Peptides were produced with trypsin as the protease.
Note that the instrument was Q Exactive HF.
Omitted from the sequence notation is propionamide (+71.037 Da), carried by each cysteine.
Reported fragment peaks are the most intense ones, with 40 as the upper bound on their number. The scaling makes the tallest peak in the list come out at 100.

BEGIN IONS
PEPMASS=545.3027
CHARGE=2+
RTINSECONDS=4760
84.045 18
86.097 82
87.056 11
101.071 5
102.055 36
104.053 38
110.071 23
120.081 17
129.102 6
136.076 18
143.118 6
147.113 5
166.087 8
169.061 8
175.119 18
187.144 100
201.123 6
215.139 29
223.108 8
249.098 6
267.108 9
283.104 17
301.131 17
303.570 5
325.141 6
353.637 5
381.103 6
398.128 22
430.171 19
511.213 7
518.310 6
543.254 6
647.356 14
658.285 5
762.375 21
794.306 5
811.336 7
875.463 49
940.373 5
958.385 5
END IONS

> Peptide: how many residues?
The peptide has 9 residues.

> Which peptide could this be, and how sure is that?
TILDELVMR
Match confidence: 0.99

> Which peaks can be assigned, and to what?
Imm-E-H2O 84.045; Imm-L/I 86.097; Imm-E 102.055; Imm-M 104.053; y1 175.119; a2 187.144; b2 215.139; y4 518.310; y5 647.356; y6 762.375; y7 875.463

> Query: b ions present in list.
b2.

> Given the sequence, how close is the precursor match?
The expected m/z is 545.3023, making the error +0.8 ppm.

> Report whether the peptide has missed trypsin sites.
No site was missed.

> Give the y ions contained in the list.
y1, y4, y5, y6 and y7.